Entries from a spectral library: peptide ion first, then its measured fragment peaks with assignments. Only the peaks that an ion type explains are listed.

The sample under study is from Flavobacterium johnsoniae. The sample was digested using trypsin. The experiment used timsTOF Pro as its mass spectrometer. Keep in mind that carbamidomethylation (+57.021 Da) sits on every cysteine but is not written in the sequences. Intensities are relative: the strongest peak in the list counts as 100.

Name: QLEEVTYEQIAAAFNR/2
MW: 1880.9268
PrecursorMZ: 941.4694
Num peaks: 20
436.230 20 y3+
437.228 10 y8-NH3++
500.233 35 b4+
507.270 20 y4+
578.305 40 y5+
581.284 15 b5-H2O+
583.277 8 y10-NH3++
599.297 26 b5+
649.347 23 y6+
683.317 7 b6-NH3+
762.424 26 y7+
863.417 8 b7+
890.472 9 y8+
932.466 77 p-H2O++
1019.517 13 y9+
1182.582 10 y10+
1233.604 9 b10+
1283.630 10 y11+
1511.753 22 y13+
1881.934 100 p+
Assignment confidence: high